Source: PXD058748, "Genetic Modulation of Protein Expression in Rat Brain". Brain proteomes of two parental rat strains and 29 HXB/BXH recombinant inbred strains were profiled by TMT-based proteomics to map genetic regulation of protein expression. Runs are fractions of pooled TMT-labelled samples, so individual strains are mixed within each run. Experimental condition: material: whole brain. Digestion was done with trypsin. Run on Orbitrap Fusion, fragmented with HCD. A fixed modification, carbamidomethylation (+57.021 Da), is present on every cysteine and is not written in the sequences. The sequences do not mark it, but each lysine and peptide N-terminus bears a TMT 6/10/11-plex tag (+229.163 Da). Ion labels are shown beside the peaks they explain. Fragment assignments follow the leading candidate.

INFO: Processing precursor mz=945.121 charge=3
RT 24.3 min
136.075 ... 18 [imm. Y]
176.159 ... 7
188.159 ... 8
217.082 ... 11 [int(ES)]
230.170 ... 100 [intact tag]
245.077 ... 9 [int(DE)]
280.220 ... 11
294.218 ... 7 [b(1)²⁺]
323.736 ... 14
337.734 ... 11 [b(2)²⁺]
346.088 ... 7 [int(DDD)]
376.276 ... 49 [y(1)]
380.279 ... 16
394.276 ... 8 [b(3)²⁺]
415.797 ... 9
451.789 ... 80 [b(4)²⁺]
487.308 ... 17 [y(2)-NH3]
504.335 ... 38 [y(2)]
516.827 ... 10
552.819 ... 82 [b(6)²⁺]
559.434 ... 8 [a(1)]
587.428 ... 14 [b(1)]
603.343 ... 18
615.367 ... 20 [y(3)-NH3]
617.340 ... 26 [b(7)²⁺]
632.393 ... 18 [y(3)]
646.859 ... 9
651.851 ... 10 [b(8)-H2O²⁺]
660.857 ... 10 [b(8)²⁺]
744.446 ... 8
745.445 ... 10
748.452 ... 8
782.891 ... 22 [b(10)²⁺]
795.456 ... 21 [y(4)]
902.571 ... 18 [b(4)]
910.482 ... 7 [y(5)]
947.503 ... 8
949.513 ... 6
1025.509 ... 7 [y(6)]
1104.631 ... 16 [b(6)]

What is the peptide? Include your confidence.
1. KSLDSDESEDEDDDYQQK: near certain

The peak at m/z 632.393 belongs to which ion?
mz=632.393; ion=y(3); description=the last 3 residues (QQK), charge 1+

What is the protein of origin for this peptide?
28 kDa heat- and acid-stable phosphoprotein (Pdap1, Q62785), residues 56 to 73.